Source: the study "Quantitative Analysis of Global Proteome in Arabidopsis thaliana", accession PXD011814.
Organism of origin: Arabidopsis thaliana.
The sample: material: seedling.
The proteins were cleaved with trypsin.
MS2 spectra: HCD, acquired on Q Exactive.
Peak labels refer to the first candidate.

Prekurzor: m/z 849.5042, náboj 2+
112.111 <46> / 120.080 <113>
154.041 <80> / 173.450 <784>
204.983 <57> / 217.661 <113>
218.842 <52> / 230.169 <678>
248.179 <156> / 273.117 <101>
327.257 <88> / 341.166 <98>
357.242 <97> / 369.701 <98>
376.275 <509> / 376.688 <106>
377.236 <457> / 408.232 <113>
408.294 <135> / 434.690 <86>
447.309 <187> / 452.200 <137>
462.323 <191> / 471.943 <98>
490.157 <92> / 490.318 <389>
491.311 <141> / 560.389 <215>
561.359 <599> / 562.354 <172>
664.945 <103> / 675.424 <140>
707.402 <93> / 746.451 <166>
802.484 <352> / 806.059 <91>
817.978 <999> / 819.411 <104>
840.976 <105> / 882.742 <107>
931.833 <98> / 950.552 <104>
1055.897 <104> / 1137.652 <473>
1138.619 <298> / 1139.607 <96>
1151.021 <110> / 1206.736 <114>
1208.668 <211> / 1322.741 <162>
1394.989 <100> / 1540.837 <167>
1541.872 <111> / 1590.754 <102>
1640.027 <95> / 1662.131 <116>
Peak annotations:
  376.275 y1
  447.309 y2
  560.389 y3
  675.424 y4
  746.451 y5
  1137.652 y8
  1208.668 y9
  377.236 b1
  490.318 b2
  561.359 b3
  1138.619 b8
  1322.741 b10
  462.323 a2
  840.976 parent-NH3^2
  120.080 F immonium
  230.169 whole tag
Top candidate: [+229.1629]-FIAPFFADLAK[+229.1629] (prob. 0.99)
Modified residues: a TMT 6/10/11-plex tag on the N-terminus and a TMT 6/10/11-plex tag on K11; Bond coverage: 8 of 10; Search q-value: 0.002; Measured neutral mass: 1696.994 Da